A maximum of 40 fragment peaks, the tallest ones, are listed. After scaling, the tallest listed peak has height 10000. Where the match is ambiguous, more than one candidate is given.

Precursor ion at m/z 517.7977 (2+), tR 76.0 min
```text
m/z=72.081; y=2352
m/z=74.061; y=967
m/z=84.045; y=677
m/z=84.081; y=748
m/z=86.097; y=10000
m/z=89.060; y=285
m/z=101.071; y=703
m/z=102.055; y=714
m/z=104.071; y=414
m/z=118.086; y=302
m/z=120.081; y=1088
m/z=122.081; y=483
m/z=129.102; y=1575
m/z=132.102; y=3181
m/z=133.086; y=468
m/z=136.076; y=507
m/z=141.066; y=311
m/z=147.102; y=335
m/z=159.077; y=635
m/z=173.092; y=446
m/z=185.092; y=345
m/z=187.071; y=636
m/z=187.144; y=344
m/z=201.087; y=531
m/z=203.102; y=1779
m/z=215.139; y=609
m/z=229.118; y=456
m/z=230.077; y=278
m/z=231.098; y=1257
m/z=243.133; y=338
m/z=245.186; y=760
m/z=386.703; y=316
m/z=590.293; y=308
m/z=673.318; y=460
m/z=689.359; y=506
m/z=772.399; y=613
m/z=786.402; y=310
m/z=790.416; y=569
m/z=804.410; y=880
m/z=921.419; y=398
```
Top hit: GEKFQVTII (very high, 99%)
Mods: none; Chemical formula: C48H79N11O14; Calculated monoisotopic mass: 1033.5808 Da; Precursor mass error: +0.0 ppm; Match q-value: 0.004; Source protein: Popeye domain-containing protein 1 (POPDC1, Q8NE79); Protein positions: 212-220; Observed mass: 1033.581 Da; Order not shown by the fragments: G1-E2, K3-Q5
Fragment annotation:
```text
m/z=72.081; y=2352; id=V immonium
m/z=74.061; y=967; id=T immonium
m/z=84.045; y=677; id=E-H2O immonium
m/z=84.081; y=748; id=K-NH3 immonium
m/z=86.097; y=10000; id=L/I immonium
m/z=89.060; y=285; id=?
m/z=101.071; y=703; id=Q immonium
m/z=102.055; y=714; id=E immonium
m/z=104.071; y=414; id=?
m/z=118.086; y=302; id=?
m/z=120.081; y=1088; id=F immonium
m/z=122.081; y=483; id=?
m/z=129.102; y=1575; id=?
m/z=132.102; y=3181; id=y1
m/z=133.086; y=468; id=?
m/z=136.076; y=507; id=?
m/z=141.066; y=311; id=?
m/z=147.102; y=335; id=?
m/z=159.077; y=635; id=a2
m/z=173.092; y=446; id=?
m/z=185.092; y=345; id=?
m/z=187.071; y=636; id=b2
m/z=187.144; y=344; id=int(TI-CO)
m/z=201.087; y=531; id=?
m/z=203.102; y=1779; id=?
m/z=215.139; y=609; id=int(TI)
m/z=229.118; y=456; id=?
m/z=230.077; y=278; id=?
m/z=231.098; y=1257; id=?
m/z=243.133; y=338; id=?
m/z=245.186; y=760; id=y2
m/z=386.703; y=316; id=b7-H2O²⁺
m/z=590.293; y=308; id=b5
m/z=673.318; y=460; id=?
m/z=689.359; y=506; id=b6
m/z=772.399; y=613; id=b7-H2O
m/z=786.402; y=310; id=?
m/z=790.416; y=569; id=b7
m/z=804.410; y=880; id=?
m/z=921.419; y=398; id=?
```

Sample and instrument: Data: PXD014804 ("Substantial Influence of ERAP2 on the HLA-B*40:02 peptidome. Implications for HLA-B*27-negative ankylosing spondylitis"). The sample originates from Homo sapiens. The study asks how the aminopeptidase ERAP2 shapes the peptide repertoire presented by HLA-B*40:02, an MHC class I allele linked to ankylosing spondylitis. HLA-B*40:02-bound peptides from wild-type and CRISPR ERAP2-knockout C1R-B*40:02 transfectant cells were compared by label-free quantitative LC-MS/MS, with three independent preparations per cell line. Experimental condition: strain: HMy2.C1R transfected with HLA-B*40:02; material: B lymphoblastoid cells; extract: HLA class I-bound peptides (W6/32 immunoaffinity, acid elution). The peptides were analyzed without enzymatic digestion. The instrument in this experiment was Q Exactive; ions were fragmented by HCD.